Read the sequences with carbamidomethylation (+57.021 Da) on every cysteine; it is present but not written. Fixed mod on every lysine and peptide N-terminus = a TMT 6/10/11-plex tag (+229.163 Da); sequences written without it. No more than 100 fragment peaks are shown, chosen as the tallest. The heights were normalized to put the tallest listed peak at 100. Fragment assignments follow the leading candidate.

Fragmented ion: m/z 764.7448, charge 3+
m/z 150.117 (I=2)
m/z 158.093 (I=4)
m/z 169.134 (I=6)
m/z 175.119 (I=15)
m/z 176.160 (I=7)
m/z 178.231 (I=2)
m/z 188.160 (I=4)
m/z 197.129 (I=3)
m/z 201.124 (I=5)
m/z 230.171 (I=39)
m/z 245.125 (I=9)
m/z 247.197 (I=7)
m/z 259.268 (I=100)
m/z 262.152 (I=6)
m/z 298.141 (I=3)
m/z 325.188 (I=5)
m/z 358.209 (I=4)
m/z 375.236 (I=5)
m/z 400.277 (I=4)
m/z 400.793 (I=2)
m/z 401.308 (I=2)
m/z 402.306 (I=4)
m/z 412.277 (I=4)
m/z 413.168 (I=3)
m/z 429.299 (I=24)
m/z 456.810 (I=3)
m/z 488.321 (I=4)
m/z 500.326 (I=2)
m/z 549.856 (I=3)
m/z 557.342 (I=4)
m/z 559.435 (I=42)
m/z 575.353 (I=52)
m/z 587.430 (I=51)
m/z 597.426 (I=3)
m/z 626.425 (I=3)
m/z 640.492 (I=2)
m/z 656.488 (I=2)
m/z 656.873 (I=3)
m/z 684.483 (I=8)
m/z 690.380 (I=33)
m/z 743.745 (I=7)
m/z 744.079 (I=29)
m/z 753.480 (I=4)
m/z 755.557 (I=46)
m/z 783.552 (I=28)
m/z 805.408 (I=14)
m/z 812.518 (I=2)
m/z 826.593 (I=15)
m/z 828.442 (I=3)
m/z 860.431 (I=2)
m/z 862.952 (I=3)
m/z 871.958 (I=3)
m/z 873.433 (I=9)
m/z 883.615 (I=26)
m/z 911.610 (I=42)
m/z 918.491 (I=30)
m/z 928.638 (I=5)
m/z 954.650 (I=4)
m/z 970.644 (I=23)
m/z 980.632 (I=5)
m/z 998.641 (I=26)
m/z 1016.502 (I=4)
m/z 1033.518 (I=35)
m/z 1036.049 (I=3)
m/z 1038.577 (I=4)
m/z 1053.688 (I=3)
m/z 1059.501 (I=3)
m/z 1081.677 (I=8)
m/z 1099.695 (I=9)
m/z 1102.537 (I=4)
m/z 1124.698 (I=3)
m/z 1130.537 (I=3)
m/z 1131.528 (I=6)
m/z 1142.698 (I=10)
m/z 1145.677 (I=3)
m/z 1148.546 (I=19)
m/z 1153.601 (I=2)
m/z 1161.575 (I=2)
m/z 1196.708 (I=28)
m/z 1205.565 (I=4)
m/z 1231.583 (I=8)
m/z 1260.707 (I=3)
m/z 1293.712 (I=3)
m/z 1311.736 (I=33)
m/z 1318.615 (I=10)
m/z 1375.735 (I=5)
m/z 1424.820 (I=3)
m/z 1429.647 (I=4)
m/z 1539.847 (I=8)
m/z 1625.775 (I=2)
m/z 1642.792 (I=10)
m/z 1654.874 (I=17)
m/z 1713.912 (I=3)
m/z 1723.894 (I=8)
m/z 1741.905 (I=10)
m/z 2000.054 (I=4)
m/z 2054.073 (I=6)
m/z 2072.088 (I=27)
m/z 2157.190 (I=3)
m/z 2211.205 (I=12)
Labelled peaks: 175.12 = y1 +R, 262.15 = y2 +S, 375.24 = y3 +I, 488.32 = y4 +I, 575.35 = y5 +S, 690.38 = y6 +D, 805.41 = y7 +D, 918.49 = y8 +I, 1033.52 = y9 +D, 587.43 = b1 +K, 684.48 = b2 +P, 783.55 = b3 +V, 911.61 = b4 +Q, 998.64 = b5 +S, 1145.68 = b6 +M[+15.9949], 158.09 = y1-17, 245.13 = y2-17, 358.21 = y3-17, 557.34 = y5-18, 1016.50 = y9-17, 1130.54 = y10-17, 980.63 = b5-18, 1081.68 = b6-64, 559.44 = a1, 656.49 = a2, 755.56 = a3, 883.62 = a4, 970.64 = a5, 169.13 = PV-28 internal, 197.13 = PV internal, 201.12 = SI internal, 325.19 = PVQ internal, 230.17 = whole tag
Top candidate: KPVQSM[+15.9949]NDIDDSIISR
Confidence: 99%
PTMs: oxidation on M6; Theoretical neutral mass: 2291.2197 Da; Mass error: -3.1 ppm; Explained intensity: 51%; Cleavages seen: 15 of 15; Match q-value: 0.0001; Precursor neutral mass: 2291.213 Da; Residues whose order the peaks leave open: none

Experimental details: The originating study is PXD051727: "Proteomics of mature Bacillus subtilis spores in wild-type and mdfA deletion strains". The sample was sourced from Bacillus subtilis PY79. Recorded for this sample: strain: PY79; material: mature spores; extract: high pH reversed-phase peptide fraction; fraction: 3. The protein sample was treated with trypsin for digestion. The mass spectrometer used for acquisition was Orbitrap Fusion.